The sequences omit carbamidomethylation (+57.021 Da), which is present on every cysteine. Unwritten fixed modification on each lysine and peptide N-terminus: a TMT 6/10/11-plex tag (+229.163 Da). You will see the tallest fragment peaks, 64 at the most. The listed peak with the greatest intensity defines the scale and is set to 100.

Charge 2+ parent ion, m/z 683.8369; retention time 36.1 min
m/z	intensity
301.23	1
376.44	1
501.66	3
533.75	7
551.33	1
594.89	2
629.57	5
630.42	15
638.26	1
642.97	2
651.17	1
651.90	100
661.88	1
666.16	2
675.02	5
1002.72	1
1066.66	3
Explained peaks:
| m/z | ion |
|---|---|
| 630.42 | b3 |
| 675.02 | precursor-H2O^2+ |
Peptide call: M[Oxidation]RPGEATLSC
Chance of being right: 90%
Other possibilities: none in contention
PTMs: oxidation on M1
Formula: C52[13C]4H96N15[15N]O19S2
Calculated monoisotopic mass: 1365.6584 Da
Precursor mass error: +0.6 ppm
Share of listed intensity explained: 13%
Source protein: tRNA (guanine-N(7)-)-methyltransferase non-catalytic subunit WDR4 (WDR4, P57081)
Position in protein: 403-412
Protein's organism: Homo sapiens
Observed mass: 1365.659 Da

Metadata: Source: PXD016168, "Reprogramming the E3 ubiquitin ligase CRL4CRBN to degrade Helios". Organism of origin: Homo sapiens. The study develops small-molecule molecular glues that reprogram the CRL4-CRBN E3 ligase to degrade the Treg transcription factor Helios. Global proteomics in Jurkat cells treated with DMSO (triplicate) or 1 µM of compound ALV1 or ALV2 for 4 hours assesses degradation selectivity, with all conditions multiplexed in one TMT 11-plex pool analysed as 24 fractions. Sample details: run type: fraction series; strain: Jurkat; material: cells; health: T-cell acute lymphoblastic leukemia cell line; time: 4 hours; tmt channels: vehicle (DMSO) x3, ALV1 1 µM, ALV2 1 µM; fraction: 14. Cleaved with trypsin. Acquired on Orbitrap Fusion Lumos with CID. Fragments were measured at unit resolution, so match them within 0.5 m/z.